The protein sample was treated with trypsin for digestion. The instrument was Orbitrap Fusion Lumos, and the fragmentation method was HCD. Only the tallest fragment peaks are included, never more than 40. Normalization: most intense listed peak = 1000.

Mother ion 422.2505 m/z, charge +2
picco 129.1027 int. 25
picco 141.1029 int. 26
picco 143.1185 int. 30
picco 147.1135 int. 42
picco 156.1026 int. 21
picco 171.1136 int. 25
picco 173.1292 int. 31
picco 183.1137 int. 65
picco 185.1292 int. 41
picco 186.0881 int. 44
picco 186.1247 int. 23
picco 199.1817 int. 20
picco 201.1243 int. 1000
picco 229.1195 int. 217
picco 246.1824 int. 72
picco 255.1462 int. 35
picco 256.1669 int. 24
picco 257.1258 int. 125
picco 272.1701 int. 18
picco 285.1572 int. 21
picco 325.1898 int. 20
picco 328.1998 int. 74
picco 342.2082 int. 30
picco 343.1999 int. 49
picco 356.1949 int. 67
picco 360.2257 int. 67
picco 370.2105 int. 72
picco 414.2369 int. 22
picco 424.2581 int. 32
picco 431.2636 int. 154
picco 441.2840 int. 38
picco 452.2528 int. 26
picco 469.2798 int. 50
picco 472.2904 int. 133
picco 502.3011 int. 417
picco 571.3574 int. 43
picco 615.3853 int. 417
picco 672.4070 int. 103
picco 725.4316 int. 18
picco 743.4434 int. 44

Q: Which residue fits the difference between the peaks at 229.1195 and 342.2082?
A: Spacing 113.0887 -> leucine or isoleucine (L/I), residue mass 113.0841.

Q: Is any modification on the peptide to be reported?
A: The answer is no.

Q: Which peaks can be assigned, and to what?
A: 129.1027 [y1-H2O], 147.1135 [y1], 185.1292 [int(LA)], 186.0881 [int(AN)], 201.1243 [a2], 229.1195 [b2], 246.1824 [y2], 256.1669 [int(LAA)], 257.1258 [int(AAN)], 285.1572 [int(ANV)], 342.2082 [b3], 343.1999 [y3-NH3], 356.1949 [int(AANV)], 360.2257 [y3], 370.2105 [int(LAAN)], 414.2369 [y4-NH3], 431.2636 [y4], 502.3011 [y5], 615.3853 [y6]

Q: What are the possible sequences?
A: DLLAANVK
Match probability: 99%